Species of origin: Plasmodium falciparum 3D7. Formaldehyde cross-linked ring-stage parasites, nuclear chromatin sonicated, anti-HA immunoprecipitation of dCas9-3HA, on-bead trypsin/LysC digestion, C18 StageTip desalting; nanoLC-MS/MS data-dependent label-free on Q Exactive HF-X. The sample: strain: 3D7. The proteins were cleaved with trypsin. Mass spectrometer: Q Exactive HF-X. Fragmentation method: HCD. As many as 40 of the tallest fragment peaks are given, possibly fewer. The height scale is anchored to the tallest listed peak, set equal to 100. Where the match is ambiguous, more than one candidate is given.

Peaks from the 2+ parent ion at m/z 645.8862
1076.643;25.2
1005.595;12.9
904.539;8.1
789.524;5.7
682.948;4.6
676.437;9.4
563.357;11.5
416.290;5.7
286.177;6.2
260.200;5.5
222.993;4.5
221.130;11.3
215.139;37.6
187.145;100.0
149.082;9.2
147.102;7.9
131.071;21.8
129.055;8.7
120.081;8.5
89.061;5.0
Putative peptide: TLATDILFGVIK
Confidence: almost certain
Mods: none; Monoisotopic mass: 1289.7595 Da; Error: -1.3 ppm; Cleavages seen: 8 of 11; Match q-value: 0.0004; Protein's organism: Plasmodium falciparum; Precursor neutral mass: 1289.758 Da; Residues whose order the peaks leave open: T1-L2, G9-V10, I11-K12
Peaks accounted for:
120.081	Imm-F
187.145	a2
215.139	b2
260.200	y2
286.177	b3
416.290	y4
563.357	y5
676.437	y6
789.524	y7
904.539	y8
1005.595	y9
1076.643	y10